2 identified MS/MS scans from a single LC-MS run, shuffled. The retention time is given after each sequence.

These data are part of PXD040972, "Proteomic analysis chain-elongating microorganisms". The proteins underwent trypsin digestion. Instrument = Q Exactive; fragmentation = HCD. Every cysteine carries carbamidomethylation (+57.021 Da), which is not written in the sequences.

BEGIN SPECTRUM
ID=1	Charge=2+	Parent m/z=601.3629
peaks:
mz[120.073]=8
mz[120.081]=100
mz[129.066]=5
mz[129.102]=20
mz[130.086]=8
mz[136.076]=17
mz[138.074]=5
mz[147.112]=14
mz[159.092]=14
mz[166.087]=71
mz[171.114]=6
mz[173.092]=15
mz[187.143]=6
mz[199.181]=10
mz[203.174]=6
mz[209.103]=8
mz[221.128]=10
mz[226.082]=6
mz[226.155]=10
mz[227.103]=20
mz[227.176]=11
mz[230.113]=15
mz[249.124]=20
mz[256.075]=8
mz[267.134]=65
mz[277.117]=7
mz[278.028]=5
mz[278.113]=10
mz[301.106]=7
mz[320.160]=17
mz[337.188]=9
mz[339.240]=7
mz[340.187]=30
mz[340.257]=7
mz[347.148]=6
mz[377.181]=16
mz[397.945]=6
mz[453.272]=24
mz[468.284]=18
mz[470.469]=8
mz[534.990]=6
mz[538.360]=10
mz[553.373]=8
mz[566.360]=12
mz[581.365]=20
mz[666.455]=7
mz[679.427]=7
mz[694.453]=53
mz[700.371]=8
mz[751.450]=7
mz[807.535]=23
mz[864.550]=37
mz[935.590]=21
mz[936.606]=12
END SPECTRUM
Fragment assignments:
166.087	y1 +F
267.134	y2 +T
226.155	b2 +KP
468.284	b4 +EI
581.365	b5 +L
694.453	b6 +L
807.535	b7 +I
864.550	b8 +G
935.590	b9 +A
249.124	y2-H2O
320.160	y3-H2O
377.181	y4-H2O
337.188	b3-H2O
553.373	a5
666.455	a6
129.066	internal-GA
171.114	internal-IG
173.092	internal-AT
199.181	internal-IL-CO
227.103	internal-PE
227.176	internal-IL
230.113	internal-GAT
340.187	internal-PEI
340.257	internal-ILL
453.272	internal-PEIL
120.081	imm(F)
Top hit: KPEILLIGATF (prob. 0.99)
Eluted at 105.8 min

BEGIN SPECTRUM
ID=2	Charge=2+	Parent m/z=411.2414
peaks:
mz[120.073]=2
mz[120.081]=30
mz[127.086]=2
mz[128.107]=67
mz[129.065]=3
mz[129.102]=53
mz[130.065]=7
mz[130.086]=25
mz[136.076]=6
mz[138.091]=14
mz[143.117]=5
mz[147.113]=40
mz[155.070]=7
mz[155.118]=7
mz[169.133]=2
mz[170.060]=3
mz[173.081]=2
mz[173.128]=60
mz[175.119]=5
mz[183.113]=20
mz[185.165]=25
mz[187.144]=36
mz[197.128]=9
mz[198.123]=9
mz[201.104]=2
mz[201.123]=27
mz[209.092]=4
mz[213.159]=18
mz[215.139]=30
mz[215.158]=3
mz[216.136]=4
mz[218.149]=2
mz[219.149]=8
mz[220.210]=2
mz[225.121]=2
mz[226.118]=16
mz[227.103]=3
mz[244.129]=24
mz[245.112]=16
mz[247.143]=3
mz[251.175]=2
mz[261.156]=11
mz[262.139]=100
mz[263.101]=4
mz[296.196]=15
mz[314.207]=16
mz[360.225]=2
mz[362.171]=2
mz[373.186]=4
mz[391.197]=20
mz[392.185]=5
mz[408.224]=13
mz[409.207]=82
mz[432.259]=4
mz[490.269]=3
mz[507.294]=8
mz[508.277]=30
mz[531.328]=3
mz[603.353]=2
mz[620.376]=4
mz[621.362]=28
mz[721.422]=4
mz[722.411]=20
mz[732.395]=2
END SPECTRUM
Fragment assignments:
147.113	y1 +K
262.139	y2 +N(deam)
409.207	y3 +F
508.277	y4 +V
621.362	y5 +L
722.411	y6 +T
201.123	b2 +VT
314.207	b3 +L
129.102	y1-H2O
130.086	y1-NH3
244.129	y2-H2O
245.112	y2-NH3
391.197	y3-H2O
392.185	y3-NH3
490.269	y4-H2O
183.113	b2-H2O
296.196	b3-H2O
173.128	a2
185.165	internal-LV-CO
187.144	internal-TL-CO
197.128	internal-TL-H2O
213.159	internal-LV
215.139	internal-TL
219.149	internal-VF-CO
247.143	internal-VF
263.101	internal-FN(deam)
360.225	internal-LVF
362.171	internal-VFN(deam)
120.081	imm(F)
Top hit: VTLVFN(deam)K (prob. 0.98)
Eluted at 51.2 min